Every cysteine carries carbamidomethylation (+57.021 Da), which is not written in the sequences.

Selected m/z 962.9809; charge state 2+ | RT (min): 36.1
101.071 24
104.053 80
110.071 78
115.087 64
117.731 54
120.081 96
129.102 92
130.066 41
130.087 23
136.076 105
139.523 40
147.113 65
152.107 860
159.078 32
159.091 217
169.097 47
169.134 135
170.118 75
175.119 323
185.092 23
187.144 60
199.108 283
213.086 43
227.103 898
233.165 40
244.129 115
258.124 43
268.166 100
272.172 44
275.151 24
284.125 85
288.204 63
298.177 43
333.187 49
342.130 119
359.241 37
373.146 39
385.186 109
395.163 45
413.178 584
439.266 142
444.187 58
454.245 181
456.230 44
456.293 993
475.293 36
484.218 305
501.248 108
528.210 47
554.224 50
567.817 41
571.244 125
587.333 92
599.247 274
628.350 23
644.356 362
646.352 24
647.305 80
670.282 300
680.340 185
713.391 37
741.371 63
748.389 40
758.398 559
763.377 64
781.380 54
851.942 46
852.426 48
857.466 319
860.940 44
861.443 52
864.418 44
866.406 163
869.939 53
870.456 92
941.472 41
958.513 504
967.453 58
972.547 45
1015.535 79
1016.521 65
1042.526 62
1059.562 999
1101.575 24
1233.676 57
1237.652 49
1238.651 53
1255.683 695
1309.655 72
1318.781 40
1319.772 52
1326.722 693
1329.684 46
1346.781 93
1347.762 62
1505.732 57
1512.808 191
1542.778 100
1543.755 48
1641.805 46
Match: ADPEWAK(cr)TTVNGMPALR - 99%
Formula: C85H133N23O26S | Calculated mass: 1923.9513 Da | Intensity explained: 67% | Protein match: Leucine--tRNA ligase (leuS, P07813)
Annotation: 104.053 imm(M); 159.078 a2; 159.091 imm(W); 169.097 internal PA; 175.119 y1; 185.092 internal DP-CO; 199.108 internal PE-CO; 213.086 internal DP; 227.103 internal PE; 258.124 internal WA; 268.166 internal AK(cr); 284.125 b3; 288.204 y2; 298.177 internal K(cr)T; 342.130 internal DPE; 359.241 y3; 439.266 y4-NH3; 454.245 internal WAK(cr); 456.293 y4; 484.218 internal PEWA; 528.210 internal DPEW; 587.333 y5; 599.247 b5; 628.350 y11^2; 644.356 y6; 670.282 b6; 680.340 internal PEWAK(cr); 741.371 y7-NH3; 748.389 y13-NH3^2; 758.398 y7; 857.466 y8; 860.940 y15-H2O^2; 861.443 y15-NH3^2; 866.406 b7; 958.513 y9; 967.453 b8; 1042.526 y10-NH3; 1059.562 y10; 1238.651 y11-NH3; 1255.683 y11; 1326.722 y12; 1512.808 y13

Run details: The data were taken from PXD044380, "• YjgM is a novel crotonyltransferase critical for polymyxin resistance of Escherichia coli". The sample derives from Escherichia coli. Sample conditions: material: whole-cell protein; genotype: wild type; extract: crotonyl-lysine peptide enrichment. The digestion used trypsin. Fragmentation by HCD; spectra measured on Q Exactive.